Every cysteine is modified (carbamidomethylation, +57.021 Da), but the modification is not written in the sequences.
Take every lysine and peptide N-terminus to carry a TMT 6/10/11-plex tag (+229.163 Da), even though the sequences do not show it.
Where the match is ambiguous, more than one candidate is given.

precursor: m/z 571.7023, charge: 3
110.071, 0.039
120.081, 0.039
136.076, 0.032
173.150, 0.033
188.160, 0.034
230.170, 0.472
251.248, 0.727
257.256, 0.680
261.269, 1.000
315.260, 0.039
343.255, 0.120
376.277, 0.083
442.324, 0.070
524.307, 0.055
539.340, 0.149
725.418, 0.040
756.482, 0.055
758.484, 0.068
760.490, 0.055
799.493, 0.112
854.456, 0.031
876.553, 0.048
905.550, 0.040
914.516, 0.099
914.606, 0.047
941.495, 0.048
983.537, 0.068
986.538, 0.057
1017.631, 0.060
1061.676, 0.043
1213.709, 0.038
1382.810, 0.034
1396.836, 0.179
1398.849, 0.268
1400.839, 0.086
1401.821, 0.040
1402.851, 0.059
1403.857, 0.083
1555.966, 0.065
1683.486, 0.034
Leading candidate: LVKDFIYK
ID confidence: very high
Lower-ranked matches: none
PTMs: only the fixed ones | Chemical formula: C75[13C]12H140N13[15N]3O18 | Theoretical neutral mass: 1712.0845 Da | Mass error: +0.3 ppm | Intensity explained: 24% | Cleavages seen: 7 of 7 | Source protein: Collagen, type VI, alpha (MGAL_10B022863, A0A8B6H779) | Protein positions: 6055-6062 | Protein's organism: Mytilus galloprovincialis | Stretches of unproven order: none
Peak assignments: {"imm F": 120.081, "imm Y": 136.076, "whole tag": 230.170, "a1": 315.260, "b1": 343.255, "y1": 376.277, "b2": 442.324, "y2": 539.340, "y4": 799.493, "y5": 914.516, "b4": 914.606, "b5": 1061.676}

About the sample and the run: Species: Mytilus galloprovincialis. Conditions of this sample: run type: fraction series; material: gills; mixed conditions: control, solvent control (acetone) and TDCPP 10 µg/L at 7 and 28 days; extract: high pH reversed-phase peptide fraction; fraction: fraction 8. Proteolysis was carried out with trypsin. Which instrument? LTQ Orbitrap Elite.